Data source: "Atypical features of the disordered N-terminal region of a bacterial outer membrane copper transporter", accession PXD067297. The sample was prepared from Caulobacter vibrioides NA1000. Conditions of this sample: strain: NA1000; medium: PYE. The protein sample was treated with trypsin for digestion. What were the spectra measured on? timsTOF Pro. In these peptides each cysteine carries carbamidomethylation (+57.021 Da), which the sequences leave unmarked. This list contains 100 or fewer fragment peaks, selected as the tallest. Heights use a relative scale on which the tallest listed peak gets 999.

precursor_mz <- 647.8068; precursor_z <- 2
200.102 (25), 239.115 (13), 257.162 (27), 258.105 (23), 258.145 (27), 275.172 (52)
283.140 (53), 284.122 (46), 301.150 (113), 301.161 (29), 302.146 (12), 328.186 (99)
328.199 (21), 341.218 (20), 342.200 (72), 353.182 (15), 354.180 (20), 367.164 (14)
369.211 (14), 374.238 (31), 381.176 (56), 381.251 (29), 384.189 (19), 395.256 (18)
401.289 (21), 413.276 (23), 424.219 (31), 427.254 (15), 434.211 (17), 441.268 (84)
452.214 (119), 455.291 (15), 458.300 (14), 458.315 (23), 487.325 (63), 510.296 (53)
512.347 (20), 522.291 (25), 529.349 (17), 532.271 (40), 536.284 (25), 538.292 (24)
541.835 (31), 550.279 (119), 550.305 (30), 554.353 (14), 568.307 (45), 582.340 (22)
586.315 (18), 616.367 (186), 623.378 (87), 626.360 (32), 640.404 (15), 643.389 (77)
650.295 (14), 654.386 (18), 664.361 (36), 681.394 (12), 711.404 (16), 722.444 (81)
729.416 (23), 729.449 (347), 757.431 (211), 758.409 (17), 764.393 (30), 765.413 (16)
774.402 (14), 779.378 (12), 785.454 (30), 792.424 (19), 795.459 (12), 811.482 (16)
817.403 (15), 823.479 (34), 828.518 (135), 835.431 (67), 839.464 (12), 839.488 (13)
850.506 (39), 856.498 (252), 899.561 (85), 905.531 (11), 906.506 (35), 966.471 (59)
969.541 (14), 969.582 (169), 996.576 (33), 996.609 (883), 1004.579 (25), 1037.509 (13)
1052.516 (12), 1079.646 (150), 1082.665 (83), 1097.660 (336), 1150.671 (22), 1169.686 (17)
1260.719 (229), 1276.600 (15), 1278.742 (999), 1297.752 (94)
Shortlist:
  AGEAMADLFVDR (probable, 90%)
Modified residues: none | Calculated mass: 1293.6023 Da | Order taken from the database: A1-E3, D7-L8, F9-R12
Labelled peaks: y4 = 536.284; y6 = 764.393; y7 = 835.431; y8 = 966.471; y9 = 1037.509